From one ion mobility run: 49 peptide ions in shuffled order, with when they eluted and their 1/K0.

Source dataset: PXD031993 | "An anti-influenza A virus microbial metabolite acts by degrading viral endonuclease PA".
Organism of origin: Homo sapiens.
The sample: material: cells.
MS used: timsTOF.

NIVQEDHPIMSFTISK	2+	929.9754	52.4	1.142
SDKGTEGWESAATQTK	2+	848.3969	16.6	1.065
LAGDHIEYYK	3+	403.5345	19.8	0.772
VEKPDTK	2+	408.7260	4.2	0.781
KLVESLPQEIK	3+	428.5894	31.3	0.766
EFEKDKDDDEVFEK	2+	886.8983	17.4	1.108
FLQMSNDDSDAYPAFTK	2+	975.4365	54.7	1.164
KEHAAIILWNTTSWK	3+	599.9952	50.2	0.835
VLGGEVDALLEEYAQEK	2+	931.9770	78.5	1.164
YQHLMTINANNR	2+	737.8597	21.5	1.012
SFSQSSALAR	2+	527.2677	17.4	0.875
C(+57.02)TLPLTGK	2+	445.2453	25.2	0.826
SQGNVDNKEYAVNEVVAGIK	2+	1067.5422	42.8	1.222
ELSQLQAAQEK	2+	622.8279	18.7	0.936
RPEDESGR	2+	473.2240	0.6	0.797
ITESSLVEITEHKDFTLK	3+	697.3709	52.7	0.967
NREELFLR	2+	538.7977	26.9	0.892
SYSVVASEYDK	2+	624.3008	25.5	0.932
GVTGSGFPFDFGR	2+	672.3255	67.4	0.950
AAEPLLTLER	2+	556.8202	47.2	0.875
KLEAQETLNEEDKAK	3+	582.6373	10.9	0.890
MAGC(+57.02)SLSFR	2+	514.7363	30.7	0.853
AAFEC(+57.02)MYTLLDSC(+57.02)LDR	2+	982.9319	80.9	1.164
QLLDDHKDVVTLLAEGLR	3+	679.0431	70.4	0.973
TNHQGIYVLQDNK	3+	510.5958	23.9	0.776
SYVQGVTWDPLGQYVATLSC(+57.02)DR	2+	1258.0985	84.0	1.342
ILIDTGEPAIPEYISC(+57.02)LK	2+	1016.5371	77.6	1.239
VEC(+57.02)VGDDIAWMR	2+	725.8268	53.5	0.996
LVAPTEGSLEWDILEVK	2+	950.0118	80.5	1.149
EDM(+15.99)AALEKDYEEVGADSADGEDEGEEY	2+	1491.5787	47.0	1.356
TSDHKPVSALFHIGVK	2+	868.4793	35.7	1.125
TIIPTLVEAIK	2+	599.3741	70.0	0.917
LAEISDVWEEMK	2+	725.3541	65.7	1.025
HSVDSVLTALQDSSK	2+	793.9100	46.2	1.051
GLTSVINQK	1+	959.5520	25.3	1.097
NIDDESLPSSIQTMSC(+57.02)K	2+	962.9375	46.9	1.147
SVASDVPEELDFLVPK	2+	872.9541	80.4	1.092
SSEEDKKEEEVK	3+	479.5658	6.3	0.776
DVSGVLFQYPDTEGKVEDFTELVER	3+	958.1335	80.6	1.043
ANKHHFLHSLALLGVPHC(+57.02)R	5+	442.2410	30.5	0.831
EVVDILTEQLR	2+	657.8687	62.2	0.963
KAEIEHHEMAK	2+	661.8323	6.5	0.977
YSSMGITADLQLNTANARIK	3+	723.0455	63.7	0.900
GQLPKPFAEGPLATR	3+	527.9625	44.4	0.771
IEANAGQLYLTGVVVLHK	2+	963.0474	63.5	1.217
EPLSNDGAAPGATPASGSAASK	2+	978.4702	17.9	1.139
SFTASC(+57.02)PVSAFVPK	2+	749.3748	56.2	1.017
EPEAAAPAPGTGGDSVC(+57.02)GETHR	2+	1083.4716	15.8	1.187
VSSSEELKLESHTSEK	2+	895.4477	12.6	1.160